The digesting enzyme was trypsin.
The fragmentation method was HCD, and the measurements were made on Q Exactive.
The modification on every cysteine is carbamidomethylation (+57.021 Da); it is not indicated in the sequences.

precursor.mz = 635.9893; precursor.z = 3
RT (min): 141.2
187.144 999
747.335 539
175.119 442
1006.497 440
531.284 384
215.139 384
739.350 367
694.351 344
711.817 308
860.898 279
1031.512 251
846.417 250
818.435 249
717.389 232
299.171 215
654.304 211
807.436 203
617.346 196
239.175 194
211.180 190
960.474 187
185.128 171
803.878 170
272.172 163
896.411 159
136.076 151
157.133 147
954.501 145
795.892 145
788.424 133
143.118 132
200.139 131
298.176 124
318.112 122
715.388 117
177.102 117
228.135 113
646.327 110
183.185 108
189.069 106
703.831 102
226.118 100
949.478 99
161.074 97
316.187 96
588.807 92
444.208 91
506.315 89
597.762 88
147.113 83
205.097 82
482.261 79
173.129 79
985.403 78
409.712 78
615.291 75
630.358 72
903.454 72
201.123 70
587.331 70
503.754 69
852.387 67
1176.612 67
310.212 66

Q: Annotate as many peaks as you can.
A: {"y1+ +R": 175.119, "y6+": 717.389, "y7+ +T": 818.435, "y8+ +M": 949.478, "y9+ +G": 1006.497, "y9++": 503.754, "y11+ +GI": 1176.612, "y11++": 588.807, "y13++ +DN[Deamidated]": 703.831, "y14++ +A": 739.350, "y15++ +I": 795.892, "y16++ +T": 846.417, "b2+ +TL": 215.139, "b3+ +T": 316.187, "b3-H2O+": 298.176, "a2+": 187.144, "internal GIG": 228.135}

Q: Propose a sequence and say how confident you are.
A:
- TLTIADN[Deamidated]GIGMTADEVKR, almost certain

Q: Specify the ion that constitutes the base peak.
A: Ion: a2+. m/z: 187.144. Corresponds to the first 2 residues (TL), charge 1+, minus CO.

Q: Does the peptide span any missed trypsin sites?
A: n = 1; after K17.

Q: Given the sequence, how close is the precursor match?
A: Theoretical m/z 635.9911; mass error -2.8 ppm.